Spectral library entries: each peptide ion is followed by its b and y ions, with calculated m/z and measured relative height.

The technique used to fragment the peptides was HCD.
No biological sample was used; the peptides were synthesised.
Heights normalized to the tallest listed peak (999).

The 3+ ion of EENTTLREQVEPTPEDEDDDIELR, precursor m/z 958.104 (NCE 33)
175.119 : 367 (y1)
259.092 : 203 (b2)
288.203 : 538 (y2)
417.246 : 175 (y3)
530.330 : 368 (y4)
645.357 : 404 (y5)
665.318 : 71 (b11(2+))
673.291 : 965 (y11(2+))
723.815 : 106 (y12(2+))
760.384 : 442 (y6)
844.416 : 195 (b7)
875.411 : 306 (y7)
973.458 : 99 (b8)
1004.453 : 364 (y8)
1101.517 : 240 (b9)
1119.480 : 533 (y9)
1200.585 : 366 (b10)
1248.523 : 274 (y10)
1329.628 : 821 (b11)
1345.575 : 999 (y11)
1446.623 : 121 (y12)
1527.729 : 101 (b13)
1543.676 : 351 (y13)

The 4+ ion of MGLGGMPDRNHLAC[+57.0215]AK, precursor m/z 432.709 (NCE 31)
147.113 : 506 (y1)
189.069 : 186 (b2)
218.150 : 182 (y2)
378.181 : 304 (y3)
394.533 : 166 (y10(3+))
416.196 : 28 (b5)
449.218 : 425 (y4)
476.227 : 92 (y13(3+))
485.256 : 109 (y8(2+))
542.769 : 35 (y9(2+))
562.302 : 218 (y5)
591.296 : 977 (y10(2+))
656.816 : 68 (y11(2+))
685.327 : 142 (y12(2+))
699.361 : 78 (y6)
713.838 : 999 (y13(2+))
1181.584 : 34 (y10)

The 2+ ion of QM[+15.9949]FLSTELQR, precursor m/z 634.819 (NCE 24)
175.119 : 84 (y1)
276.101 : 159 (b2)
303.178 : 98 (y2)
416.262 : 110 (y3)
423.170 : 55 (b3)
497.272 : 58 (y8(2+))
536.254 : 42 (b4)
545.304 : 143 (y4)
570.790 : 22 (y9(2+))
623.286 : 15 (b5)
646.352 : 310 (y5)
733.384 : 999 (y6)
846.468 : 262 (y7)
853.376 : 6 (b7)
993.536 : 404 (y8)
1140.572 : 7 (y9)

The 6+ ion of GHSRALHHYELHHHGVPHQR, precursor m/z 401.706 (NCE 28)
175.119 : 214 (y1)
195.088 : 335 (b2)
220.622 : 109 (y3(2+))
269.148 : 853 (y4(2+))
277.484 : 747 (y7(3+))
303.178 : 773 (y2)
323.171 : 629 (y8(3+))
380.204 : 444 (b7(2+))
396.860 : 144 (b10(3+))
406.551 : 91 (y10(3+))
415.723 : 546 (y7(2+))
440.236 : 543 (y3)
448.734 : 265 (b8(2+))
449.566 : 107 (y11(3+))
484.252 : 198 (y8(2+))
503.920 : 174 (y12(3+))
525.927 : 88 (b13(3+))
530.265 : 135 (b9(2+))
537.289 : 999 (y4)
549.606 : 100 (y13(3+))
590.621 : 311 (b15(3+))
594.786 : 588 (b10(2+))
595.293 : 347 (y14(3+))
609.324 : 75 (y10(2+))
622.342 : 217 (b6)
623.644 : 96 (b16(3+))
636.358 : 73 (y5)
651.329 : 380 (b11(2+))
673.845 : 61 (y11(2+))
693.379 : 256 (y6)
719.858 : 75 (b12(2+))
759.401 : 318 (b7)

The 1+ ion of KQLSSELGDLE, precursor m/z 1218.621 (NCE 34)
148.060 : 21 (y1)
257.161 : 207 (b2)
261.145 : 86 (y2)
370.245 : 541 (b3)
433.193 : 26 (y4)
457.277 : 348 (b4)
544.309 : 214 (b5)
546.277 : 140 (y5)
673.352 : 728 (b6)
762.352 : 28 (y7)
786.436 : 703 (b7)
843.457 : 243 (b8)
849.384 : 45 (y8)
958.484 : 999 (b9)
962.468 : 58 (y9)
1071.568 : 409 (b10)

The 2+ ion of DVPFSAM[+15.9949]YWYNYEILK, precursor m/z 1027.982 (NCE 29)
147.113 : 67 (y1)
215.103 : 41 (b2)
260.197 : 136 (y2)
312.155 : 70 (b3)
373.281 : 77 (y3)
459.224 : 17 (b4)
502.324 : 74 (y4)
546.256 : 17 (b5)
617.293 : 11 (b6)
665.387 : 51 (y5)
719.839 : 6 (y10(2+))
764.328 : 25 (b7)
779.430 : 111 (y6)
798.874 : 5 (y12(2+))
872.408 : 31 (y13(2+))
920.934 : 999 (y14(2+))
927.392 : 20 (b8)
942.493 : 220 (y7)
970.469 : 14 (y15(2+))
1113.471 : 14 (b9)
1128.572 : 242 (y8)
1276.534 : 5 (b10)
1291.636 : 221 (y9)
1438.671 : 123 (y10)
1509.708 : 84 (y11)
1553.641 : 5 (b12)
1596.740 : 159 (y12)
1743.809 : 31 (y13)
1840.861 : 19 (y14)

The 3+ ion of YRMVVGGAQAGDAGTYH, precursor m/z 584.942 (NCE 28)
156.077 : 713 (y1)
319.140 : 265 (y2)
320.172 : 21 (b2)
382.200 : 97 (b7(2+))
396.170 : 34 (y8(2+))
417.718 : 291 (b8(2+))
420.188 : 64 (y3)
460.199 : 56 (y9(2+))
477.209 : 329 (y4)
481.747 : 136 (b9(2+))
517.266 : 169 (b10(2+))
548.246 : 475 (y5)
550.281 : 190 (b4)
649.349 : 370 (b5)
663.273 : 215 (y6)
706.370 : 165 (b6)
720.295 : 999 (y7)
763.392 : 675 (b7)
791.332 : 719 (y8)
834.429 : 752 (b8)
919.390 : 44 (y9)
962.488 : 259 (b9)

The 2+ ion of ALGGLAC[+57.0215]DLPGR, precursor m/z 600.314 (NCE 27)
175.119 : 27 (y1)
185.128 : 311 (b2)
232.140 : 42 (y2)
242.150 : 86 (b3)
299.171 : 416 (b4)
329.193 : 593 (y3)
359.171 : 45 (y6(2+))
394.690 : 77 (y7(2+))
412.255 : 156 (b5)
442.277 : 232 (y4)
451.232 : 50 (y8(2+))
479.742 : 32 (y9(2+))
483.293 : 84 (b6)
508.253 : 154 (y10(2+))
557.304 : 239 (y5)
564.795 : 181 (y11(2+))
643.323 : 20 (b7)
717.335 : 681 (y6)
758.350 : 58 (b8)
788.372 : 999 (y7)
871.434 : 48 (b9)
901.456 : 148 (y8)
958.477 : 154 (y9)
968.487 : 6 (b10)
1015.499 : 869 (y10)
1025.508 : 6 (b11)
1128.583 : 9 (y11)

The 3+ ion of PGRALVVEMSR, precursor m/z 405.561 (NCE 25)
155.081 : 61 (b2)
175.119 : 126 (y1)
248.156 : 218 (b5(2+))
262.151 : 160 (y2)
297.690 : 373 (b6(2+))
311.155 : 116 (y5(2+))
347.224 : 106 (b7(2+))
393.191 : 507 (y3)
411.745 : 79 (b8(2+))
495.304 : 430 (b5)
522.234 : 999 (y4)
559.311 : 251 (y10(2+))
594.372 : 863 (b6)
621.302 : 581 (y5)
693.441 : 156 (b7)
720.371 : 64 (y6)
822.483 : 42 (b8)

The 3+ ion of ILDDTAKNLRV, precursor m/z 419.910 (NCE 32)
118.086 : 17 (y1)
227.175 : 60 (b2)
274.187 : 103 (y2)
315.208 : 130 (y5(2+))
350.727 : 164 (y6(2+))
387.271 : 202 (y3)
401.251 : 484 (y7(2+))
458.764 : 564 (y8(2+))
501.314 : 941 (y4)
516.278 : 999 (y9(2+))
572.820 : 827 (y10(2+))
629.409 : 943 (y5)
700.446 : 888 (y6)
801.494 : 422 (y7)
916.521 : 406 (y8)
1031.548 : 286 (y9)

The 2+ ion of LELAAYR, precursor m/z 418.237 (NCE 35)
175.119 : 444 (y1)
243.134 : 436 (b2)
338.182 : 93 (y2)
356.218 : 25 (b3)
409.219 : 245 (y3)
480.257 : 518 (y4)
593.341 : 999 (y5)
722.383 : 364 (y6)

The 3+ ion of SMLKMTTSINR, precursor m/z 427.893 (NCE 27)
175.119 : 148 (y1)
201.627 : 23 (y3(2+))
219.080 : 276 (b2)
245.143 : 22 (y4(2+))
289.162 : 441 (y2)
332.164 : 66 (b3)
402.246 : 434 (y3)
475.758 : 319 (y8(2+))
489.278 : 999 (y4)
532.300 : 426 (y9(2+))
590.326 : 400 (y5)
597.820 : 73 (y10(2+))
691.373 : 375 (y6)
692.347 : 236 (b6)
793.395 : 24 (b7)
822.414 : 726 (y7)
950.509 : 25 (y8)